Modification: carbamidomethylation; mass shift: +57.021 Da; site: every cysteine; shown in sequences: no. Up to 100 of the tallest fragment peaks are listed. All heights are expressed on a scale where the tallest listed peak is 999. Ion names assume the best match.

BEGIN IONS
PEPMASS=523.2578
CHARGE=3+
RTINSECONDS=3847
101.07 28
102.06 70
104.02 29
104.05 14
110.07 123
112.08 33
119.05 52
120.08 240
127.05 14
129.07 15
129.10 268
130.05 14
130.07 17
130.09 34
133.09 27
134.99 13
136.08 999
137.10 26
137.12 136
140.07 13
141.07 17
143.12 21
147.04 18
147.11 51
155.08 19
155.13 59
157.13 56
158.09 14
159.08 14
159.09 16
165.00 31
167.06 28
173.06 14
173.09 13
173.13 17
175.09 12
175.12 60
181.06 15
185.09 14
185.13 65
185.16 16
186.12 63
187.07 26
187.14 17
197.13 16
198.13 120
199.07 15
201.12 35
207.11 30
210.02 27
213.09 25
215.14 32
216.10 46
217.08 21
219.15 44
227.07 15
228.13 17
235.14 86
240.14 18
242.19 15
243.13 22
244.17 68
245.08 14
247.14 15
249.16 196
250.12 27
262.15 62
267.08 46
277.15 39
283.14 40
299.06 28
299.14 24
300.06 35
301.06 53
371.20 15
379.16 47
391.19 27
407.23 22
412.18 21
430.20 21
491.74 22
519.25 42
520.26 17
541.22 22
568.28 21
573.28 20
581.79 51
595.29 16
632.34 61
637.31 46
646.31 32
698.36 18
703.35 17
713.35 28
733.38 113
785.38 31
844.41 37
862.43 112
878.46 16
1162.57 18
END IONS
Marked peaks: y3 +RTD at 391.19 | y4 +Q at 519.25 | y5 +L at 632.34 | y6 +T at 733.38 | y7 +E at 862.43 | y10 +N(deam)GK at 1162.57 | y10^2+ at 581.79 | y11^2+ +E at 646.31 | b2 +YL at 277.15 | y2-18 at 217.08 | y7-18 at 844.41 | y10-17^2+ at 573.28 | y11-18^2+ at 637.31 | a2 at 249.16 | EN(deam)GK internal at 430.20 | imm Q at 101.07 | imm E at 102.06 | imm Y at 136.08
Likeliest peptide: YLEN(deam)GKETLQRTD
Certainty: confident
Molecular formula: C66H106N18O26
Theoretical neutral mass: 1566.7526 Da
Matched intensity: 39%
Precursor neutral mass: 1566.752 Da
Order not shown by the fragments: Y1-L2, N4-K6, R11-D13

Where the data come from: The analysed material came from Homo sapiens. Peptide fragmentation: HCD.